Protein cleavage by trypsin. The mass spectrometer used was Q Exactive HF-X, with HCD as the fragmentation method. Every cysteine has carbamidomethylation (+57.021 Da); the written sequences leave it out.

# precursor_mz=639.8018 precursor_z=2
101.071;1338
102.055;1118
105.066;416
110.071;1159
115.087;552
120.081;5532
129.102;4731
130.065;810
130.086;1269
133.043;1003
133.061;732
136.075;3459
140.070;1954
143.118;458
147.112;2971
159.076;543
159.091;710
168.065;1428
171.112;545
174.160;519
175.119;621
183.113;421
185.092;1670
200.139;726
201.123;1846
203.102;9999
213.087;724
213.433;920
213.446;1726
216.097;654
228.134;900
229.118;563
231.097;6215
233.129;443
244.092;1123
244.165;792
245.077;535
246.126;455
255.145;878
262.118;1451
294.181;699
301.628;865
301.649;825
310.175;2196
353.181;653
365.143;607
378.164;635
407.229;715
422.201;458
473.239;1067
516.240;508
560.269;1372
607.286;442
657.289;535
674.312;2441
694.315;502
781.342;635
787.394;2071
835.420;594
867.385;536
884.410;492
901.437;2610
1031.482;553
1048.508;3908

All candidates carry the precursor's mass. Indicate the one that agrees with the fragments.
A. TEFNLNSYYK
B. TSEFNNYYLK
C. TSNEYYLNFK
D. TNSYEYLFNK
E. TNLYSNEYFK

A. b and y ions matched: 10 for A, 1 for B, 2 for C, 2 for D and 3 for E.

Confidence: confident, 99%
Ions assigned:
203.10 a2
231.10 b2
120.08 Imm-F
129.10 y1-H2O
1048.51 y8
136.08 Imm-Y
147.11 y1
901.44 y7
674.31 y5
310.18 y2
787.39 y6
262.12 internal-FN
560.27 y4
130.09 y1-NH3
102.06 Imm-E
473.24 y3
228.13 internal-NL
200.14 internal-NL-CO
213.09 b2-H2O
378.16 b3
365.14 internal-NSY
1031.48 y8-NH3
657.29 y5-NH3
516.24 y8-NH3++
884.41 y7-NH3